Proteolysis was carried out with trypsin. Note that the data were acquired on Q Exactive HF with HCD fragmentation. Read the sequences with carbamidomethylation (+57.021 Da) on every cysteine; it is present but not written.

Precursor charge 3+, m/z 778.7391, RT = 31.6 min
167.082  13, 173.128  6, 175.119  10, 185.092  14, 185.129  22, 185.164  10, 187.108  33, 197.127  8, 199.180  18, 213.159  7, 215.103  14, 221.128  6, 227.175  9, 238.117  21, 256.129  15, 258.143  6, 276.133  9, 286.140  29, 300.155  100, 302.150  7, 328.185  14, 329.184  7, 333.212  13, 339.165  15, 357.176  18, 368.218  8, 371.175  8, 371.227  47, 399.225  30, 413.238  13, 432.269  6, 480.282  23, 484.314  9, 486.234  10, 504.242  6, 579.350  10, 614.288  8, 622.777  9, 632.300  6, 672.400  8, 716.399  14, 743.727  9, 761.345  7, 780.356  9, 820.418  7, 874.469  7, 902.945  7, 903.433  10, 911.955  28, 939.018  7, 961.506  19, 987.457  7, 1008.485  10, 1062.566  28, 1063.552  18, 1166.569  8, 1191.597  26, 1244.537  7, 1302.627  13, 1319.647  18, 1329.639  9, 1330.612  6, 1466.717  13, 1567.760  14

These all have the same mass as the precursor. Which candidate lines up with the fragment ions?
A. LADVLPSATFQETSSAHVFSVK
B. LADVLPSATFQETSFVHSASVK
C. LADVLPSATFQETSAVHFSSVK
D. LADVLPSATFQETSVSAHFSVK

A fits best. Matched b and y ions by option: 15 for A, 12 for B, 12 for C and 13 for D.

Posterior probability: 99%
Peak annotations: 167.082 [int. PS-H2O], 185.092 [int. PS], 185.129 [b2], 185.164 [int. VL-CO], 187.108 [int. SV], 213.159 [int. VL], 215.103 [int. DV], 238.117 [int. PSA-H2O], 256.129 [int. PSA], 276.133 [int. FQ], 286.140 [int. ADV], 300.155 [b3], 328.185 [int. DVL], 333.212 [y3], 357.176 [int. PSAT], 371.227 [a4], 399.225 [b4], 480.282 [y4], 504.242 [int. PSATF], 579.350 [y5], 632.300 [int. PSATFQ], 716.399 [y6], 874.469 [y8], 902.945 [y17-H2O^2], 903.433 [y17-NH3^2], 911.955 [y17^2], 961.506 [y9], 1062.566 [y10], 1191.597 [y11], 1302.627 [y12-NH3], 1319.647 [y12], 1466.717 [y13], 1567.760 [y14]